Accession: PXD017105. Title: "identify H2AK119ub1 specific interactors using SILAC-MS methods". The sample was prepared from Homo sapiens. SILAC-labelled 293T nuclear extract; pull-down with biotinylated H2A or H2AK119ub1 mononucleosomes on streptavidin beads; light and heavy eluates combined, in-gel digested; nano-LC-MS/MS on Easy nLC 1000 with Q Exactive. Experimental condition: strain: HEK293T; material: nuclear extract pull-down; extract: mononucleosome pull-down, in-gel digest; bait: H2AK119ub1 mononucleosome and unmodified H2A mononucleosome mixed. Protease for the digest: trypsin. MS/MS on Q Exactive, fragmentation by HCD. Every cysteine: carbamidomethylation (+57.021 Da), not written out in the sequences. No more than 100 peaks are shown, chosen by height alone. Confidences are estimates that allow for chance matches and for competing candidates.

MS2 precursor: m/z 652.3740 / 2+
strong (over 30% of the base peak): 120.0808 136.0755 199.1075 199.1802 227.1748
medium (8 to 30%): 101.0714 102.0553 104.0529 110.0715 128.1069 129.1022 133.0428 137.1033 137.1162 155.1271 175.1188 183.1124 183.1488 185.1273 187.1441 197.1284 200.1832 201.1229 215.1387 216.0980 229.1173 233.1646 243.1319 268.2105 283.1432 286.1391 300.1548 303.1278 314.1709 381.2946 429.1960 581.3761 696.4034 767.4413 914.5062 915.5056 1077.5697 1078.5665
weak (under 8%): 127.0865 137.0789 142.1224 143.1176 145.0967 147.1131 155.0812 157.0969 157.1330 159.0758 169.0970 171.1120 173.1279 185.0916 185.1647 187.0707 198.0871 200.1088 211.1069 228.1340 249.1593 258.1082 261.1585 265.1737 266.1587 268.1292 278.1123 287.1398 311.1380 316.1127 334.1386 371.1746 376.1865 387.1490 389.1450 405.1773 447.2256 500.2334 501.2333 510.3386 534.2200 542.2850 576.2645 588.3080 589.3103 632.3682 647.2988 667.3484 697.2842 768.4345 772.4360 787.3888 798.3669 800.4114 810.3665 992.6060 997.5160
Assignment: IIYFADAELLK[+8.0142] [0.99]
Calculated monoisotopic mass: 1302.7315 Da
Matched intensity: 44%
Backbone bonds with an ion: 9 of 10
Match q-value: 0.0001
Protein match: E3 ubiquitin-protein ligase TRIP12 (TRIP12, Q14669)
Organism: Homo sapiens
Observed mass: 1302.733 Da
Residues the ladder does not order: none
Peak annotations:
mz,ion
199.1802,a2
136.0755,immonium Y
120.0808,immonium F
227.1748,b2
137.1162,y1-H2O
1077.5697,y9
767.4413,y7
914.5062,y8
155.1271,y1
1078.5665,y9 isotope
381.2946,y3
429.1960,internal DAEL
581.3761,y5
314.1709,internal AEL
268.2105,y2
915.5056,y8 isotope
696.4034,y6
200.1832,a2 isotope
102.0553,immonium E
334.1386,internal FAD
387.1490,internal ADAE
316.1127,internal DAE
137.0789,immonium Y isotope
510.3386,y4
258.1082,internal ADA
405.1773,internal FADA